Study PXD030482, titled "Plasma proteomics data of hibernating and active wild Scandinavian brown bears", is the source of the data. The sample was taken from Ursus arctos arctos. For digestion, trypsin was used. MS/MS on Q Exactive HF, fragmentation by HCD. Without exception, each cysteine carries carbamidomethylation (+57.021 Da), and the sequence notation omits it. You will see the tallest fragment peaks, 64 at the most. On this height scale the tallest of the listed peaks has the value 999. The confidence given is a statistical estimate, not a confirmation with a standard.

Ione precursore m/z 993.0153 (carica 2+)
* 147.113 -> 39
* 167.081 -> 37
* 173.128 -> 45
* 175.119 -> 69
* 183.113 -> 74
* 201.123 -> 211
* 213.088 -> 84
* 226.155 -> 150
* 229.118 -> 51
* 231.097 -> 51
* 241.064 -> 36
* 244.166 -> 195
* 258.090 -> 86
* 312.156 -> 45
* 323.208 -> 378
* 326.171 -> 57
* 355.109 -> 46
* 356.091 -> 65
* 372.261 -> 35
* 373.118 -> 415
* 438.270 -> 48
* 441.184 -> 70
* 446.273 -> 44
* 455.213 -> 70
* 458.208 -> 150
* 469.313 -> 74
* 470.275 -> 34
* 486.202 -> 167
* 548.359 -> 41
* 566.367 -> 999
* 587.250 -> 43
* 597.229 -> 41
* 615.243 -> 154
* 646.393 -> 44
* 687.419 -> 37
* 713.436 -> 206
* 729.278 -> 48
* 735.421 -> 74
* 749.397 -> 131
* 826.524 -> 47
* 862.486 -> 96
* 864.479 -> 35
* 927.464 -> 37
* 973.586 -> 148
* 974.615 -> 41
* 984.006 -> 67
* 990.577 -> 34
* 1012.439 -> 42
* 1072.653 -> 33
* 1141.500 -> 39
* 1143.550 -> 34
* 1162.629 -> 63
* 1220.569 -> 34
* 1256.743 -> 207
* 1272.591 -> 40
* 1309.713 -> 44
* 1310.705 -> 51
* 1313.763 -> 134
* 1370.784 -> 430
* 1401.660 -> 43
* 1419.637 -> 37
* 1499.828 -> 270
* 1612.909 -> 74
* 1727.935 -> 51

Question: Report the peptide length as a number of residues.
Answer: 18 amino acid residues.

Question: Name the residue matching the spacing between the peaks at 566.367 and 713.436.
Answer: The step is 147.069; phenylalanine (F) has residue mass 147.068 and matches it.

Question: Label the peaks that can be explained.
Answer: 147.113 [y1 +K], 244.166 [y2 +P], 372.261 [y3 +K], 469.313 [y4 +P], 566.367 [y5 +P], 713.436 [y6 +F], 826.524 [y7 +I], 973.586 [y8 +F], 1072.653 [y9 +V], 1256.743 [y11 +PS], 1313.763 [y12 +G], 1370.784 [y13 +G], 1499.828 [y14 +E], 1612.909 [y15 +L], 1727.935 [y16 +D], 864.479 [y16^2+], 258.090 [b2 +CP], 373.118 [b3 +D], 486.202 [b4 +L], 615.243 [b5 +E], 1012.439 [b10], 1272.591 [b12 +FI], 226.155 [y2-18], 355.109 [b3-18], 597.229 [b5-18], 1141.500 [b11-18], 1401.660 [b13-18], 458.208 [a4], 587.250 [a5], 984.006 [p-18^2+], 201.123 [internal DL-28], 213.088 [internal PD], 229.118 [internal DL], 323.208 [internal PPK], 326.171 [internal PDL], 455.213 [internal PDLE], 470.275 [internal FPPK]

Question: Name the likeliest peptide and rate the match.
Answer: CPDLEGGPSVFIFPPKPK (0.99)

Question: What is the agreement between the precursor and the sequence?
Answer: Error in ppm: +1.6 (calculated m/z 993.0137).